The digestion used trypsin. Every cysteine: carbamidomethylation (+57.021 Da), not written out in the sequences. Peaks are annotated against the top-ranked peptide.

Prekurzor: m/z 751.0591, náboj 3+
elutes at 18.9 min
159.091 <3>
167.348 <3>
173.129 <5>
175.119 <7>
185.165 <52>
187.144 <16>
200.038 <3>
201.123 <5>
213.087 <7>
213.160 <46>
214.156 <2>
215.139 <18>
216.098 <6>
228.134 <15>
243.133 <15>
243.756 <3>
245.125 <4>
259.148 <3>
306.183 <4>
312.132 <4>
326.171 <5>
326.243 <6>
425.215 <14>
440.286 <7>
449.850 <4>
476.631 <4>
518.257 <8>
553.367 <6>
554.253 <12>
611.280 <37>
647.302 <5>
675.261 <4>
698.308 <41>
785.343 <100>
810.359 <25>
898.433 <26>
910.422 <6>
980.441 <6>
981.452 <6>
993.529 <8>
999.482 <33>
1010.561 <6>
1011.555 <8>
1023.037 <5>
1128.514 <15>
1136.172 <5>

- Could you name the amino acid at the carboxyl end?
  Arginine, written R.

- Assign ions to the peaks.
  internal LS-CO at 173.129, y1 at 175.119, a2 at 185.165, internal TL-CO at 187.144, internal LS at 201.123, b2 at 213.160, internal TL at 215.139, internal SQ at 216.098, internal LN at 228.134, internal LE at 243.133, y2-NH3 at 245.125, b3 at 326.243, y3 at 425.215, b4 at 440.286, b5 at 553.367, y4 at 554.253, y5 at 611.280, y6 at 698.308, y7 at 785.343, y8 at 898.433, y9-H2O at 981.452, b9-NH3 at 993.529, y9 at 999.482, b9 at 1010.561, y10 at 1128.514

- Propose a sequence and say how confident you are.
  - LVLNLQNSQLETLSSGEYSR (confidence 0.99)

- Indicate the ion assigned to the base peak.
  m/z: 785.343 | Ion: y7 | Description: the last 7 residues (SSGEYSR), charge 1+

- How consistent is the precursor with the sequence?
  The mass error is +2.8 ppm, as the calculated m/z is 751.0570.

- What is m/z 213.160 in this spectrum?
  That's b2 at m/z 213.160, in other words the first 2 residues (LV), charge 1+.